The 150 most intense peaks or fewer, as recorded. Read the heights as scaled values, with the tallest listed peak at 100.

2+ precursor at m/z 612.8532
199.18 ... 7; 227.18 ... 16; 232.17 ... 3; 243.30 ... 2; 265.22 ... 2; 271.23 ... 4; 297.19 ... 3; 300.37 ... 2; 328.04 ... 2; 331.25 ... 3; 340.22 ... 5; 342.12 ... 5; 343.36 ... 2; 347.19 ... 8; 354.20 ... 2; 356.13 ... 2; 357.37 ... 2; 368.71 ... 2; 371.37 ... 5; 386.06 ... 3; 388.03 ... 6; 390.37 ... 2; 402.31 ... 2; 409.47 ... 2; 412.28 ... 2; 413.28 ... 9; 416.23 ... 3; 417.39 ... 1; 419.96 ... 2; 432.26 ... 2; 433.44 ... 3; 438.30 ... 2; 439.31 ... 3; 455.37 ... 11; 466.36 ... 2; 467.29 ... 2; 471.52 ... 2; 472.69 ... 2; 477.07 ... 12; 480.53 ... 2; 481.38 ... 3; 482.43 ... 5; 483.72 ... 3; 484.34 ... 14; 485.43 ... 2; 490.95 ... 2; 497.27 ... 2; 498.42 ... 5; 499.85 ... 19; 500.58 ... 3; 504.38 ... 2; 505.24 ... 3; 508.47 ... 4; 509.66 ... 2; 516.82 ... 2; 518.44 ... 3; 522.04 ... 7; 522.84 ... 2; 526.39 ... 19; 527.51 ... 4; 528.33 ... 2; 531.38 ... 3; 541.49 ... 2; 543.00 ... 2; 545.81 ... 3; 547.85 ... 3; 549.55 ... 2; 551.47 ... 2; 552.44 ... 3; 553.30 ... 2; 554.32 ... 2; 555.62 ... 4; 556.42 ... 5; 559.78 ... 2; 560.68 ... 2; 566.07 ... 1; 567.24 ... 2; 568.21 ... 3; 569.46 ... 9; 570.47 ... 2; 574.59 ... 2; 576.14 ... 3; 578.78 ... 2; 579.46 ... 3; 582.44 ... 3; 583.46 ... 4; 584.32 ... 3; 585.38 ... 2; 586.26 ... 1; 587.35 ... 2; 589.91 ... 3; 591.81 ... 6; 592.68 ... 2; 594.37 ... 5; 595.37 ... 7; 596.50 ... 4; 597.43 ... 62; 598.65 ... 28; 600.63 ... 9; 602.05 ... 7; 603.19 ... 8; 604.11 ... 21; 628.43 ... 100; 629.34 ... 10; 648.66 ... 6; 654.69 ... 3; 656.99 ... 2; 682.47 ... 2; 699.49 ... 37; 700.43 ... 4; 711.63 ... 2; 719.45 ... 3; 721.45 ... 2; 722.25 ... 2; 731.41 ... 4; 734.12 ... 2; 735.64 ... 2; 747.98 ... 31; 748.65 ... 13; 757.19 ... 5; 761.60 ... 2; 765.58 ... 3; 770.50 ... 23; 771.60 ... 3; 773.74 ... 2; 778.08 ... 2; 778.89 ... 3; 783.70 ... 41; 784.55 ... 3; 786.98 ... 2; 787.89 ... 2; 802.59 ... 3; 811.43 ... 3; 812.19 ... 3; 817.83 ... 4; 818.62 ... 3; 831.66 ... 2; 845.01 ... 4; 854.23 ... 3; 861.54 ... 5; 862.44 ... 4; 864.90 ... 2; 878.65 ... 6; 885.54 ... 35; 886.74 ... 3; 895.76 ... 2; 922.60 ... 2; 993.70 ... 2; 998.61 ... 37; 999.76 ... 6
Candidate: ILLDAAPAIDGR (prob. 0.99)
Calculated mass: 1223.6874 Da; Explained intensity: 48%; Precursor neutral mass: 1223.692 Da
Explained peaks: y2 = 232.17, y3 = 347.19, y5 = 531.38, y6 = 628.43, y7 = 699.49, y8 = 770.50, y9 = 885.54, y10 = 998.61, y10^2 = 499.85, b2 = 227.18, b4 = 455.37, b5 = 526.39, b6 = 597.43, b8 = 765.58, b9 = 878.65, b10 = 993.70, b5-18 = 508.47, b6-18 = 579.46, a5 = 498.42, a6 = 569.46, precursor-18^2 = 604.11, b5 iso1 = 527.51, y6 iso1 = 629.34, y7 iso1 = 700.43, y8 iso1 = 771.60, y10 iso1 = 999.76

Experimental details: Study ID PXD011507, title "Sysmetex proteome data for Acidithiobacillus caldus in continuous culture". The sample is from Acidithiobacillus caldus. Enzyme used for proteolysis: trypsin. Spectra from LTQ Orbitrap Elite, fragmentation method CID. Fragment masses are of low resolution, good to about 0.5 m/z.